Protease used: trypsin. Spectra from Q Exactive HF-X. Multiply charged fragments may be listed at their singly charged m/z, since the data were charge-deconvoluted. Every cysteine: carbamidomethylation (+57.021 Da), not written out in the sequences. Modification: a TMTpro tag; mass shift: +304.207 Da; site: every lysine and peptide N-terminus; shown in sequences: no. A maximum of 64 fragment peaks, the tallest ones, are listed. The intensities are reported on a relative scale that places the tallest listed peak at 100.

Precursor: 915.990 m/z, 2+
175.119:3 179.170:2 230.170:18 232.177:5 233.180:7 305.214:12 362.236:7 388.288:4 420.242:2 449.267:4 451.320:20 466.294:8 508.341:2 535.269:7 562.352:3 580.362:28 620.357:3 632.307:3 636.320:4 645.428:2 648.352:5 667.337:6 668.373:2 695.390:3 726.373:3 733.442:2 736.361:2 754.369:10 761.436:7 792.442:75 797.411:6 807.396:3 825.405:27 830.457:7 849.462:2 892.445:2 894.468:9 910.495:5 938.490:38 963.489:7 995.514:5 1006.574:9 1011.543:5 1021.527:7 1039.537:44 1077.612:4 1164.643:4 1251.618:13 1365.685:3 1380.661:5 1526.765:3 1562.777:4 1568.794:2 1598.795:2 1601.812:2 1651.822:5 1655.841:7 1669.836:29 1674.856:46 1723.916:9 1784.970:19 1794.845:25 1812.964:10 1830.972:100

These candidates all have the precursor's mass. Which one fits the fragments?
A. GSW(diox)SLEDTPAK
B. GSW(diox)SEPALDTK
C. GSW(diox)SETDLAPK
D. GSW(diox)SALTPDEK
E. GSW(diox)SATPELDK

D, namely GSW(diox)SALTPDEK. Matched b and y ions stand at 8 for A, 8 for B, 8 for C, 16 for D and 10 for E.

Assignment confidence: strong, 90%
Ions assigned:
m/z 305.21: intact tag
m/z 362.24: b1
m/z 449.27: b2
m/z 451.32: y1
m/z 562.35: y2-H2O
m/z 580.36: y2
m/z 667.34: b3
m/z 695.39: y3
m/z 726.37: y10-H2O++
m/z 736.36: b4-H2O
m/z 754.37: b4
m/z 792.44: y4
m/z 797.41: a5
m/z 807.40: b5-H2O
m/z 825.41: b5
m/z 910.50: a6
m/z 938.49: b6
m/z 1006.57: y6
m/z 1011.54: a7
m/z 1021.53: b7-H2O
m/z 1039.54: b7
m/z 1077.61: y7
m/z 1164.64: y8
m/z 1251.62: b9
m/z 1365.69: y9-NH3
m/z 1380.66: b10
m/z 1830.97: parent